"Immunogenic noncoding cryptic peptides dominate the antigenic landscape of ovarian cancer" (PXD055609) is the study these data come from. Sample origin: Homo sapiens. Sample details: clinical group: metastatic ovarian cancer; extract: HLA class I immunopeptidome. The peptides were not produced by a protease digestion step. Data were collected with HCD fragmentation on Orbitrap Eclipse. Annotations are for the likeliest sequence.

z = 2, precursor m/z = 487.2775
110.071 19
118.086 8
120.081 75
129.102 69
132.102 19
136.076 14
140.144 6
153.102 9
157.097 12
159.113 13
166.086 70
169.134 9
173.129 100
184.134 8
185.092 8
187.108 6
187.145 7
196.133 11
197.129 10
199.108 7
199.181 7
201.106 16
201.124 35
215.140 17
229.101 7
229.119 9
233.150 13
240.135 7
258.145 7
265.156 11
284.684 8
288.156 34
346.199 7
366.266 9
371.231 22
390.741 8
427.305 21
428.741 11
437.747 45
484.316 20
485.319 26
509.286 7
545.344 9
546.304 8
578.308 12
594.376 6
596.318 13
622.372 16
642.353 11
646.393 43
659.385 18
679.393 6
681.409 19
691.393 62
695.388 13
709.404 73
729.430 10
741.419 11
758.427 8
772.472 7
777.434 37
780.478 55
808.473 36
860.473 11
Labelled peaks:
166.09  y1
265.16  y2
860.47  y8
622.37  b6
709.40  b7
808.47  b8
691.39  b7-H2O
346.20  b7-H2O^2
594.38  a6
681.41  a7
780.48  a8
240.14  int ASV-H2O
258.15  int ASV
509.29  int PRSPA
596.32  int PRSPAS
120.08  immonium F
Sequence: LPRSPASVF (confidence 98%)
Cleavages seen: 4 of 8
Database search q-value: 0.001
From protein: Versican core protein (VCAN, P13611)
Protein's organism: Homo sapiens
Order taken from the database: P2-A6